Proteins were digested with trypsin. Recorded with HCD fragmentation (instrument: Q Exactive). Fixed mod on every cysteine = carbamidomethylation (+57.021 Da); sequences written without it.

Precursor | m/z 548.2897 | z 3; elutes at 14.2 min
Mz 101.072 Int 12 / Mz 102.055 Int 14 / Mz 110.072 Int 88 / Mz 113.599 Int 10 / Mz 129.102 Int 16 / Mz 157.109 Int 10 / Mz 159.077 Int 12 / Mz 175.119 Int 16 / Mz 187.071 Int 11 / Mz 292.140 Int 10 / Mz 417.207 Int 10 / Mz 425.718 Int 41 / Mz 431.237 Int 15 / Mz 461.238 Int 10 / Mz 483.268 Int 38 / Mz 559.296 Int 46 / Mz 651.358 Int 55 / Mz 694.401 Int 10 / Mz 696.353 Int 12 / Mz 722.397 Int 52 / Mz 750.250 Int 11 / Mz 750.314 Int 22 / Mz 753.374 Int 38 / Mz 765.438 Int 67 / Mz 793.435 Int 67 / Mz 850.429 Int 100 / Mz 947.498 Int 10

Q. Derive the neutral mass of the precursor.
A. Take the m/z, subtract 1.00728, multiply what remains by 3, and you get 1641.847 Da.

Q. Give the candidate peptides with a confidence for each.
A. {"RPTGAPAAAPGHQQQR": 0.99}

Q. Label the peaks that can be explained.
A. 101.072 [imm. Q]; 110.072 [imm. H]; 157.109 [y1-18]; 159.077 [internal TG]; 175.119 [y1]; 292.140 [internal PGH]; 417.207 [y7-17^2]; 425.718 [y7^2]; 431.237 [y3]; 461.238 [y8^2]; 483.268 [b5]; 559.296 [y4]; 651.358 [b7]; 694.401 [a8]; 696.353 [y5]; 722.397 [b8]; 753.374 [y6]; 765.438 [a9]; 793.435 [b9]; 850.429 [y7]; 947.498 [b11]

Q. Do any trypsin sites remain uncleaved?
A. It has none.

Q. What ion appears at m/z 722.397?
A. The ion at m/z 722.397 is b8, corresponding to the first 8 residues (RPTGAPAA), charge 1+.

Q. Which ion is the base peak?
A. What appears at m/z 850.429 is y7, namely the last 7 residues (PGHQQQR), charge 1+.